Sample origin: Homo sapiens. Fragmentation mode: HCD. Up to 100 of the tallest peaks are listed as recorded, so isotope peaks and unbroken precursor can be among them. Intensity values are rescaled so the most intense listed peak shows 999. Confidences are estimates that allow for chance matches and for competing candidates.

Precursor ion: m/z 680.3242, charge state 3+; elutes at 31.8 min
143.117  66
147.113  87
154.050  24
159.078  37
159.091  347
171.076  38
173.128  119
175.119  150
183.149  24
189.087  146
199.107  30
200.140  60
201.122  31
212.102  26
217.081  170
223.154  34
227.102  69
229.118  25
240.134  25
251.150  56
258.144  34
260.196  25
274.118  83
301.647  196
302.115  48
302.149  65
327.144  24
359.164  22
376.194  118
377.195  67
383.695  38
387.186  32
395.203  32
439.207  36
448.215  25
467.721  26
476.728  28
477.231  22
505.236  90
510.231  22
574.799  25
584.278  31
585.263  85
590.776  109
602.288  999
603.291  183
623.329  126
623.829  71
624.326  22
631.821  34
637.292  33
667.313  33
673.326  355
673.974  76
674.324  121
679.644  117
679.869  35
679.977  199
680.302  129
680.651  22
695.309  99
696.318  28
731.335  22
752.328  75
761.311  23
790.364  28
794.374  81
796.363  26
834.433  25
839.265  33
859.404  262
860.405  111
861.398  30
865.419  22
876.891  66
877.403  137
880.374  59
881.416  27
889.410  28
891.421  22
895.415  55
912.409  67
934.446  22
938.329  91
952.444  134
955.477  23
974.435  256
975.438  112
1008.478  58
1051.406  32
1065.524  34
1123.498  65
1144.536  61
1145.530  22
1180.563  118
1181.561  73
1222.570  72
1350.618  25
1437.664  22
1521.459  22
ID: KEHN[Deamidated]GQVTGIDWAPESNR
Assignment confidence: 98%
Formula: C86H131N27O31; Intensity explained: 70%; Cleavages seen: 14 of 17; Protein: Actin-related protein 2/3 complex subunit 1B (ARPC1B, O15143); Protein positions: 49-66; Species: Homo sapiens; Precursor neutral mass: 2037.951 Da; Residues the ladder does not order: K1-E2, G5-Q6, S16-N17
Peak labels:
imm(W) 159.091
internal-VT-CO 173.128
y1 175.119
internal-ES-CO 189.087
internal-PE-CO 199.107
internal-VT 201.122
internal-ES 217.081
internal-PE 227.102
internal-ID 229.118
b2-H2O 240.134
b2 258.144
internal-DW-CO 274.118
y5²⁺ 301.647
internal-DW 302.115
y5²⁺ isotope 302.149
y3-NH3 359.164
y3 376.194
internal-TGID 387.186
b3 395.203
b8-H2O²⁺ 439.207
b8²⁺ 448.215
b9-H2O²⁺ 467.721
b9²⁺ 476.728
b9²⁺ isotope 477.231
y4 505.236
b4 510.231
y5-H2O 584.278
y5-NH3 585.263
b11²⁺ 590.776
y5 602.288
y5 isotope 603.291
a6 667.313
y6 673.326
y6 isotope 674.324
b6 695.309
b6 isotope 696.318
b7 794.374
y7 859.404
y7 isotope 860.405
b8-H2O 877.403
y16²⁺ 891.421
b8 895.415
b9-H2O 934.446
b9 952.444
y8 974.435
y8 isotope 975.438
b10 1065.524
y10 1144.536
y10 isotope 1145.530
b11 1180.563
b11 isotope 1181.561
b13 1437.664